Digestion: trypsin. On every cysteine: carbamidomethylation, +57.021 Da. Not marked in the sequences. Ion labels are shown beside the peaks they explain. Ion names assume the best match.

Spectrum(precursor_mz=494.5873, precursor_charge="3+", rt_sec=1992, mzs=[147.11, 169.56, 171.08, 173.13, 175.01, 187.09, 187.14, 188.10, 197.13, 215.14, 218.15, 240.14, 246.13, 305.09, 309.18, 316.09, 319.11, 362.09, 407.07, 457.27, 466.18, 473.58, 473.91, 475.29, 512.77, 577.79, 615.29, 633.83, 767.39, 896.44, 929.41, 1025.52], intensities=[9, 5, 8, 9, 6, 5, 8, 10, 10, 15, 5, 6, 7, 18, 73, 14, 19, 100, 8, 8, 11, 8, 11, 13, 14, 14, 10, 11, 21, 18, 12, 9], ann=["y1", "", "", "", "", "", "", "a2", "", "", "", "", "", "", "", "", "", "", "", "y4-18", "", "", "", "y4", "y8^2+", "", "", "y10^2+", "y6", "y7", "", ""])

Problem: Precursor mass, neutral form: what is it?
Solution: Mass (neutral) 1480.740 Da, computed as (m/z − 1.00728) × 3.

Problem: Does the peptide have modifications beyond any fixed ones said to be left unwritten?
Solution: No, there is none to report.

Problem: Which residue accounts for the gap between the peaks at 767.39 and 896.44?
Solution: The gap comes to 129.05. The residue that fits is glutamate (E), residue mass 129.04.

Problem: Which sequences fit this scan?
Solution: NTLEKEYEQSLK (99%)